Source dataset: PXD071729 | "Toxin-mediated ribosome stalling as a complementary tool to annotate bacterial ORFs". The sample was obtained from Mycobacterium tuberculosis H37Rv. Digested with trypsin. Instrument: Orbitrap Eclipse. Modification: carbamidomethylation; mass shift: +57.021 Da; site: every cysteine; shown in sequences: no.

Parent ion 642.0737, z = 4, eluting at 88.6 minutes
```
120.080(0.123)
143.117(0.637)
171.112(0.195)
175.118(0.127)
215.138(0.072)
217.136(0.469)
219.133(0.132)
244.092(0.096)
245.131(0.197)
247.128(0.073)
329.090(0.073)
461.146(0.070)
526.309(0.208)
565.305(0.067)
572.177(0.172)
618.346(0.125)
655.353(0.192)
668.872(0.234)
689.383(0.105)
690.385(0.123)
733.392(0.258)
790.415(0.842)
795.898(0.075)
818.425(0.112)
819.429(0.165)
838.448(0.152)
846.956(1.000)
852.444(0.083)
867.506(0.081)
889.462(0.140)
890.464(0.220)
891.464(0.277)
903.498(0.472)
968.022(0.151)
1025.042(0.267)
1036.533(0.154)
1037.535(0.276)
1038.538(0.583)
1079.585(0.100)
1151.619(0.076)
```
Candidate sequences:
1. GLEGCNEILNETRPDVLETIHR | 99%
PTMs: only the fixed ones; Elemental formula: C107H177N33O38S; Error: +0.2 ppm; Cleavages seen: 14 of 21; Protein: Methionine synthase (metH, O33259); Residues: 44-65; Species: Mycobacterium tuberculosis; Residues the ladder does not order: G1-L2, E3-C5, P14-D15, V16-L17, T19-H21
Interpreted peaks: 175.118 (y1), 526.309 (y4), 655.353 (y5), 867.506 (y7), 1079.585 (y9), 618.346 (y10^2), 668.872 (y11^2), 733.392 (y12^2), 790.415 (y13^2), 846.956 (y14^2), 903.498 (y15^2), 968.022 (y16^2), 1025.042 (y17^2), 171.112 (b2), 838.448 (y14-NH3^2), 143.117 (a2), 215.138 (int. TI), 244.092 (int. NE), 461.146 (int. EGCN)
Another precursor seems to contribute: MLFAEALETQK (2+, m/z 640.83): 245.131 (b2), 689.383 (y6), 818.425 (y7), 889.462 (y8), 1036.533 (y9)